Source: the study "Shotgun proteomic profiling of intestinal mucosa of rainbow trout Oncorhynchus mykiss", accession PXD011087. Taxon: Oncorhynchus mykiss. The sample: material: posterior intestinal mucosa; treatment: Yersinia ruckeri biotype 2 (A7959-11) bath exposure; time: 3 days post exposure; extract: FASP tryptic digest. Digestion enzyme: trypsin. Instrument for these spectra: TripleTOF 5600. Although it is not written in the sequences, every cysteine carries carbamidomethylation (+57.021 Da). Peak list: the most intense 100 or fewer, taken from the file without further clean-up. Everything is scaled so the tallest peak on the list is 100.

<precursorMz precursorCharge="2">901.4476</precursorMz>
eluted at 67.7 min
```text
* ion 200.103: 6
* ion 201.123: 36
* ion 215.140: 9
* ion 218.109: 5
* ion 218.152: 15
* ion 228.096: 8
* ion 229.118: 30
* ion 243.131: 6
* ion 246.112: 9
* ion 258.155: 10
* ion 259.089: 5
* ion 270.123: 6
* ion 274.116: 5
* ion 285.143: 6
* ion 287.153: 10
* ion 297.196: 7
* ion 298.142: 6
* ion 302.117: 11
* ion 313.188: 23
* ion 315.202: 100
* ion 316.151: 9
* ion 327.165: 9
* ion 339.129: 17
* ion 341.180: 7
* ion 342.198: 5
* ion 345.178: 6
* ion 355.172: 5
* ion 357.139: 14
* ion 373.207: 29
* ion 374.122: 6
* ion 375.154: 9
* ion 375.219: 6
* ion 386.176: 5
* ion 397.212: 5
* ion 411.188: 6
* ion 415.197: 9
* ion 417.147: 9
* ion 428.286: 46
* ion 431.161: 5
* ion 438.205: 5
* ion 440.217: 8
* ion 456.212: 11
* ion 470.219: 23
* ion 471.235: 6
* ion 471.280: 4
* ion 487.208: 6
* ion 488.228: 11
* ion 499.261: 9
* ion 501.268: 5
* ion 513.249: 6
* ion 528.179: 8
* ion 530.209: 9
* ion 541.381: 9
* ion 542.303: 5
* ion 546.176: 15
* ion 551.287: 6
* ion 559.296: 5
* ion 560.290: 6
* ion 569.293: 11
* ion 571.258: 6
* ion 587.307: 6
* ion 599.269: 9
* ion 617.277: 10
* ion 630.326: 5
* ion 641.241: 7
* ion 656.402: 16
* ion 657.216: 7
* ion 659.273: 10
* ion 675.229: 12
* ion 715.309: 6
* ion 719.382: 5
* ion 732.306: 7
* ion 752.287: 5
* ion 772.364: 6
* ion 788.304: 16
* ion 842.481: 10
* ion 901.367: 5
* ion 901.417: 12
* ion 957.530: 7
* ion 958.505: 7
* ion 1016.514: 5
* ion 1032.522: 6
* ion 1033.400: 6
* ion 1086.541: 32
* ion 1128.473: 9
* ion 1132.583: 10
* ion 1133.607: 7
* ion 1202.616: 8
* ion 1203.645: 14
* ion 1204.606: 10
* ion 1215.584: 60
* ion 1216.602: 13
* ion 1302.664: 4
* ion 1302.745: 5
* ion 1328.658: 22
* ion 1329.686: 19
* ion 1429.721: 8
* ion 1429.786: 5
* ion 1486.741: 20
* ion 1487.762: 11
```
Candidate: VESGTLEEDWDILPAK - 0.99
PTMs: none
Formula: C80H124N18O29
Calculated mass: 1800.8782 Da
Explained intensity: 44%
Precursor neutral mass: 1800.881 Da
Residues the ladder does not order: V1-E2, E8-D9, A15-K16
Interpreted peaks:
ion	m/z
y3	315.202
y10	1215.584
y4	428.286
a2	201.123
y9	1086.541
b2	229.118
y11	1328.658
y13	1486.741
y6	656.402
y2	218.152
b6-H2O	569.293
b5-H2O	456.212
y7	842.481
b3	316.151
int. ESGT	375.154
int. WDI	415.197
b10-H2O	1128.473
y5	541.381
int. TL	215.140
y12	1429.721
int. LE	243.131
b3-H2O	298.142
b6	587.307
int. EED	374.122